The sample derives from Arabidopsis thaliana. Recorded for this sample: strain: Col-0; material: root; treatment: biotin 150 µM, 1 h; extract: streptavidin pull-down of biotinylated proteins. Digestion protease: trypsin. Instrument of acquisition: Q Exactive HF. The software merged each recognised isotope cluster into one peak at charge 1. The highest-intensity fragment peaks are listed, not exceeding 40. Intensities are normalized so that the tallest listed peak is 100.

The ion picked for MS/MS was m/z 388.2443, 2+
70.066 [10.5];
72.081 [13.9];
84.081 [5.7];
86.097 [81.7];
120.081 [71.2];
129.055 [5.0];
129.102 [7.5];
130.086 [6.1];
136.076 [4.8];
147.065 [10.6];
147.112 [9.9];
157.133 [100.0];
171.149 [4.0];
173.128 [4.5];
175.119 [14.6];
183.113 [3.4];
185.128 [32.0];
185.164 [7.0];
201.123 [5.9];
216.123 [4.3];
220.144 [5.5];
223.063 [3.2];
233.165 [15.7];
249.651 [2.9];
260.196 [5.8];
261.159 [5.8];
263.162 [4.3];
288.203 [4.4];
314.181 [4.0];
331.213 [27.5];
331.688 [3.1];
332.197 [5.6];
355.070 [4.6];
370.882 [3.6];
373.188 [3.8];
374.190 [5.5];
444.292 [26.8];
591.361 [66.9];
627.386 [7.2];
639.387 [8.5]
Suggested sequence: AIFLGVR
Reliability: 95%
Other candidates: nothing close
Modified residues: none
Mass error: -1.5 ppm
Backbone bonds with an ion: 3 of 6
Measured neutral mass: 774.474 Da
Residues the ladder does not order: A1-I2, L4-V6
Explained peaks: 157.133 is a2, 86.097 is imm. L/I, 120.081 is imm. F, 591.361 is y5, 185.128 is b2, 444.292 is y4, 233.165 is internal IF-CO, 175.119 is y1, 72.081 is imm. V, 261.159 is internal IF, 332.197 is b3